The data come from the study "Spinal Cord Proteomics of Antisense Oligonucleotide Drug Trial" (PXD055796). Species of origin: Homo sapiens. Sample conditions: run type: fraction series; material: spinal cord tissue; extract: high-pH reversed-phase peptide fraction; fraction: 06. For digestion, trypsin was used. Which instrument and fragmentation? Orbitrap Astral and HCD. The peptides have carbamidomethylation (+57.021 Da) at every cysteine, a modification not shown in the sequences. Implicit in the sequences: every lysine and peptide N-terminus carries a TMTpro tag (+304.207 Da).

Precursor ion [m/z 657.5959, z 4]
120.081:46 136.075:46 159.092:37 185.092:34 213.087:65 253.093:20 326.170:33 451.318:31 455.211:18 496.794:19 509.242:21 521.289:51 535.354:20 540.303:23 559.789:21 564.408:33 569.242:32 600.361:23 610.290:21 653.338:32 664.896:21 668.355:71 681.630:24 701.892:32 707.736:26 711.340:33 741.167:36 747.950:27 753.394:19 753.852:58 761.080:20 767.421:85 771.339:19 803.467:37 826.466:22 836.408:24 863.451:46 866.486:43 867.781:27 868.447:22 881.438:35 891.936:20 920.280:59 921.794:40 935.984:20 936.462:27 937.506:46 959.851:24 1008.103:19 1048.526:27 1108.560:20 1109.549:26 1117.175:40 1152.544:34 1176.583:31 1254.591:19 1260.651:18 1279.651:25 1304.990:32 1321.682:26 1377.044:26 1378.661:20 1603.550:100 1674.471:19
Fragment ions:
120.081  immonium F
136.075  immonium Y
159.092  immonium W
326.170  int PDL
455.211  int PDLE
509.242  y4
521.289  b2
610.290  y5
653.338  precursor-17^4
668.355  b3
711.340  y6
767.421  b4
866.486  b5
881.438  y15^2
1109.549  y19-18^2
1176.583  y10-18
Plausible peptides:
1) SEFVVPDLELPSWLTTGNYR	90%
Mods: only the fixed ones
Formula: C115[13C]7H184N26[15N]2O36
Theoretical neutral mass: 2626.3604 Da
Precursor error: -2.2 ppm
Explained intensity: 30%
Cleavages seen: 7 of 19
Precursor neutral mass: 2626.354 Da